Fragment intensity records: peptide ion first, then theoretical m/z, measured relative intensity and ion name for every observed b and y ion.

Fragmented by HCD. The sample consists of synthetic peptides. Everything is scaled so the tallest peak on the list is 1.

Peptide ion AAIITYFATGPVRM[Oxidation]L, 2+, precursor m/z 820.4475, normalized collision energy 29
-----
143.0815/0.07 (b_2+)
256.1656/1.00 (b_3+)
279.1373/0.06 (y_2+)
369.2496/0.21 (b_4+)
435.2384/0.19 (y_3+)
470.2973/0.21 (b_5+)
534.3068/0.02 (y_4+)
585.8024/0.02 (y_10++)
631.3596/0.35 (y_5+)
633.3607/0.08 (b_6+)
688.3810/0.68 (y_6+)
780.4291/0.06 (b_7+)
789.4287/0.58 (y_7+)
851.4662/0.03 (b_8+)
860.4658/0.69 (y_8+)
952.5139/0.02 (b_9+)
1007.5342/0.95 (y_9+)
1106.5880/0.27 (b_11+)
1170.5975/0.58 (y_10+)
1271.6453/0.85 (y_11+)
1361.7576/0.07 (b_13+)
1384.7294/0.22 (y_12+)
-----

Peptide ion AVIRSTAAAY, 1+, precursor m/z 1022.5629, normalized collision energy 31
-----
171.1128/0.29 (b_2+)
182.0812/0.08 (y_1+)
253.1183/0.13 (y_2+)
284.1969/0.22 (b_3+)
440.2980/1.00 (b_4+)
527.3300/0.27 (b_5+)
628.3777/0.18 (b_6+)
699.4148/0.32 (b_7+)
739.3734/0.21 (y_7+)
770.4519/0.47 (b_8+)
841.4890/1.00 (b_9+)
852.4574/0.12 (y_8+)
-----

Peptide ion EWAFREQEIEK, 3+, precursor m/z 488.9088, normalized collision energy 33
-----
147.1128/0.21 (y_1+)
276.1554/0.13 (y_2+)
389.2395/0.06 (y_3+)
466.2458/0.22 (y_7++)
518.2820/0.05 (y_4+)
539.7800/0.51 (y_8++)
575.2986/1.00 (y_9++)
646.3406/0.02 (y_5+)
668.3383/0.06 (y_10++)
690.3358/0.07 (b_5+)
-----

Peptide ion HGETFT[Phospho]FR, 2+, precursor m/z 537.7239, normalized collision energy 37
-----
175.1190/0.72 (y_1+)
195.0876/1.00 (b_2+)
322.1874/0.54 (y_2+)
324.1302/0.22 (b_3+)
425.1779/0.11 (b_4+)
572.2463/0.06 (b_5+)
-----

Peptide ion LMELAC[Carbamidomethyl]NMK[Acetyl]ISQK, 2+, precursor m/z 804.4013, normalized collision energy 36
-----
147.1128/0.22 (y_1+)
245.1318/1.00 (b_2+)
275.1714/0.10 (y_2+)
362.2034/0.79 (y_3+)
374.1744/0.83 (b_3+)
475.2875/0.51 (y_4+)
487.2585/0.05 (b_4+)
645.3930/0.40 (y_5+)
776.4335/0.22 (y_6+)
890.4764/0.25 (y_7+)
1050.5071/0.40 (y_8+)
1121.5442/0.45 (y_9+)
1234.6283/0.16 (y_10+)
1363.6708/0.10 (y_11+)
-----

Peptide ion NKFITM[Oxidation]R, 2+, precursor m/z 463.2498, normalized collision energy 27
-----
175.1190/0.04 (y_1+)
243.1452/0.27 (b_2+)
322.1544/0.02 (y_2+)
342.1809/0.01 (y_5++)
390.2136/0.21 (b_3+)
406.2284/0.19 (y_6++)
423.2020/0.16 (y_3+)
503.2976/0.05 (b_4+)
536.2861/0.50 (y_4+)
683.3545/1.00 (y_5+)
-----

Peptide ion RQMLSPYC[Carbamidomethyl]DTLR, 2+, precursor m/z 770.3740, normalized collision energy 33
-----
175.1190/0.85 (y_1+)
285.1670/0.06 (b_2+)
288.2030/0.11 (y_2+)
389.2507/1.00 (y_3+)
416.2075/0.10 (b_3+)
504.2776/0.04 (y_4+)
529.2915/0.14 (b_4+)
616.3235/0.36 (b_5+)
626.7761/0.05 (b_10++)
683.3181/0.03 (b_11++)
876.4396/0.18 (b_7+)
924.4244/0.28 (y_7+)
1011.4564/0.23 (y_8+)
1036.4703/0.09 (b_8+)
1124.5405/0.14 (y_9+)
1151.4972/0.98 (b_9+)
1252.5449/0.17 (b_10+)
1255.5809/0.22 (y_10+)
1365.6290/0.21 (b_11+)
1383.6395/0.32 (y_11+)
-----